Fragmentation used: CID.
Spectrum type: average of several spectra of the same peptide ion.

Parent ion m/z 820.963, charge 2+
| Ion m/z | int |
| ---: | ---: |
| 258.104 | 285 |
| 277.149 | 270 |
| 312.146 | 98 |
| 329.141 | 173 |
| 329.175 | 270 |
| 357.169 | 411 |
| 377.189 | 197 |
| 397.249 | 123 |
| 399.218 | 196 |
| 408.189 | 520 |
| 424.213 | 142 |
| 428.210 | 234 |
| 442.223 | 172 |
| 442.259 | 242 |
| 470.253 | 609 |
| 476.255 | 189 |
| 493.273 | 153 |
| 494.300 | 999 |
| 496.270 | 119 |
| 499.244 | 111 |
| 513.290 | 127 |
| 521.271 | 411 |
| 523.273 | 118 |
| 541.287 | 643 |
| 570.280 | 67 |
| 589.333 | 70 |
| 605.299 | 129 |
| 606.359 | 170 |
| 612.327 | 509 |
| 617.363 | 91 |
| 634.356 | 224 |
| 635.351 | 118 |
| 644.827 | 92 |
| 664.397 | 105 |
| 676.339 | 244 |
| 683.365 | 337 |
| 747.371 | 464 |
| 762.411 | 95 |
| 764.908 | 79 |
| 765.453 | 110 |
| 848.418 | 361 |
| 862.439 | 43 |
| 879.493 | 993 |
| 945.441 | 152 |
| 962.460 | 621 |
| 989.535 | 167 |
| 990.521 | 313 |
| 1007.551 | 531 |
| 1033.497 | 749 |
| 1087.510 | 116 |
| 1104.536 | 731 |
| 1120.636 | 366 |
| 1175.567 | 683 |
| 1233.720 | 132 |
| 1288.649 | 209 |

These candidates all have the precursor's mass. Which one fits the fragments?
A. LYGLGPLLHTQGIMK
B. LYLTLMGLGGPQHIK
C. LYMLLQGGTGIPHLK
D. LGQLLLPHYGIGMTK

Answer: C

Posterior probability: 99%
Fragment ions: y4+ = 494.300; y9+ = 879.493; y10+ = 1007.551; b3+ = 408.189; b4+ = 521.271; y11+ = 1120.636; y10-NH3+ = 990.521; internal-GTGI = 329.175; b2+ = 277.149; b5+ = 634.356; a5+ = 606.359; y10-H2O+ = 989.535; a4+ = 493.273; y12+ = 1233.720; y3+ = 397.249; b5+ 13C = 635.351; y7+ = 765.453; y6+ = 664.397; b6+ = 762.411; y12++ = 617.363